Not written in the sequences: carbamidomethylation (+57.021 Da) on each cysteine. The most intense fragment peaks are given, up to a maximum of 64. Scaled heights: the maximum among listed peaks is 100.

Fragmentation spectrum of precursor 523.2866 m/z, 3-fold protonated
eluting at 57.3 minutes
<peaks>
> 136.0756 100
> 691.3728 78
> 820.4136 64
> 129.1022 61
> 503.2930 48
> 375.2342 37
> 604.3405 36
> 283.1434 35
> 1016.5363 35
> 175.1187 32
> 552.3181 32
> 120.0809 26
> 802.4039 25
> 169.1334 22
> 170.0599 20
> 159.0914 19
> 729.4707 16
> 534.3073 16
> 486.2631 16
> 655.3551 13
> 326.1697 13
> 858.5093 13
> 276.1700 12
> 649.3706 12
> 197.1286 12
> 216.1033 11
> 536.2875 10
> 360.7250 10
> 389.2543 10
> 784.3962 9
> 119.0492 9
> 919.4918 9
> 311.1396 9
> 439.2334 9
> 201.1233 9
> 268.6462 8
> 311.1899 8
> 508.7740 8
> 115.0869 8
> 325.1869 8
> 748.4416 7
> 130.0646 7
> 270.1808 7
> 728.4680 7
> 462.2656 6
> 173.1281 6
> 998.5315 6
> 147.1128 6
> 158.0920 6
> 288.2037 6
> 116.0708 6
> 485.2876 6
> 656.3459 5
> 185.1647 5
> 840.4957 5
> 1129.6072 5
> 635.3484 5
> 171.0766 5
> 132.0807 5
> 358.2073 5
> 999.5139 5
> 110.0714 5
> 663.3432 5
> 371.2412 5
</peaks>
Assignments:
175.1187: y1 +R
288.2037: y2 +L
375.2342: y3 +S
503.2930: y4 +Q
604.3405: y5 +T
691.3728: y6 +S
820.4136: y7 +E
919.4918: y8 +V
1016.5363: y9 +P
508.7740: y9++
311.1396: b2 +YF
439.2334: b3 +K
552.3181: b4 +L
649.3706: b5 +P
325.1869: b5++
748.4416: b6 +V
158.0920: y1-NH3
358.2073: y3-NH3
485.2876: y4-H2O
486.2631: y4-NH3
802.4039: y7-H2O
998.5315: y9-H2O
999.5139: y9-NH3
534.3073: b4-H2O
283.1434: a2
169.1334: PV-CO internal
173.1281: SL-CO internal
197.1286: PV internal
201.1233: SL internal
276.1700: FK internal
326.1697: PVE internal
389.2543: FKL internal
120.0809: imm(F)
136.0756: imm(Y)
Match: YFKLPVESTQSLR - secure, 99%
Molecular formula: C72H114N18O21
Cleavages seen: 11 of 12
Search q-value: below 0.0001
Source protein: ABC transporter ATP-binding protein (rgpDc, O82876)
Protein positions: 16-28
Order not fixed by the main ion series: Y1-F2

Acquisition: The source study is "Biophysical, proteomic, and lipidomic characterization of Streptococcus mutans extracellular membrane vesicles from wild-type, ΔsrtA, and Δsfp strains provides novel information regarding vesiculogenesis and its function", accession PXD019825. Sampled organism(s): Streptococcus mutans serotype C. Conditions of this sample: material: cytoplasmic membrane; medium: Terleckyj defined medium; genotype: srtA deletion. Cleaved with trypsin. The instrument was Q Exactive HF.